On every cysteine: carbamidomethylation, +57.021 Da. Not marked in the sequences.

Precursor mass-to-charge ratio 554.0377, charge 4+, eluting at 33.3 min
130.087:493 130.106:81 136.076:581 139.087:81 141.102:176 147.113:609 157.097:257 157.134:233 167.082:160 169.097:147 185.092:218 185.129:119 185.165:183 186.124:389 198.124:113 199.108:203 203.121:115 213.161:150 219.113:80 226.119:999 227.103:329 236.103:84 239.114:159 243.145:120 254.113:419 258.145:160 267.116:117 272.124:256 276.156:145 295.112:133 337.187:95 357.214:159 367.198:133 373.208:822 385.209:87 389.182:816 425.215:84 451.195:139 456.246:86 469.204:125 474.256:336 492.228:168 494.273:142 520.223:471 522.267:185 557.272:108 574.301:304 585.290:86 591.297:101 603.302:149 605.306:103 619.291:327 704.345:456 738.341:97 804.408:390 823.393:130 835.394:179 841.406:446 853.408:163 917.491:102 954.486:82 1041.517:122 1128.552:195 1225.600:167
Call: GKPQYMVLAPSSLHTETPEK
Confidence: 99%
PTMs: none
Calculated monoisotopic mass: 2212.1198 Da
Cleavages seen: 15 of 19
Protein's organism: Equus caballus
Assigned peaks: 130.087 [y1-17] | 136.076 [imm Y] | 147.113 [y1] | 157.097 [internal PS-28] | 157.134 [internal LA-28] | 167.082 [internal PS-18] | 169.097 [b2-17] | 185.092 [internal PS] | 185.129 [internal LA] | 185.165 [internal VL-28] | 186.124 [b2] | 198.124 [internal PQ-28] | 199.108 [internal TP] | 213.161 [internal VL] | 226.119 [internal PQ] | 227.103 [internal PE] | 239.114 [internal HT] | 254.113 [internal PSS-18] | 258.145 [y2-18] | 267.116 [internal YM-28] | 272.124 [internal PSS] | 276.156 [y2] | 295.112 [internal YM] | 373.208 [y3] | 385.209 [internal PSSL] | 389.182 [internal PQY] | 425.215 [internal SSLH] | 456.246 [y4-18] | 469.204 [internal HTET] | 474.256 [y4] | 520.223 [internal PQYM] | 522.267 [internal PSSLH] | 557.272 [b5-17] | 574.301 [b5] | 585.290 [y5-18] | 603.302 [y5] | 619.291 [internal PQYMV] | 704.345 [y6] | 804.408 [b7] | 823.393 [y7-18] | 841.406 [y7] | 917.491 [b8] | 954.486 [y8] | 1041.517 [y9] | 1128.552 [y10] | 1225.600 [y11]

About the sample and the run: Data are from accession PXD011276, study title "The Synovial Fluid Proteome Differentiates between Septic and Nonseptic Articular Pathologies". Taxon: Equus caballus. Sample conditions: material: synovial fluid; health: healthy; collection: post mortem, abattoir; extract: ProteoMiner low-abundance protein enrichment, on-bead tryptic digest. Proteins were digested with trypsin. The data come from Q Exactive.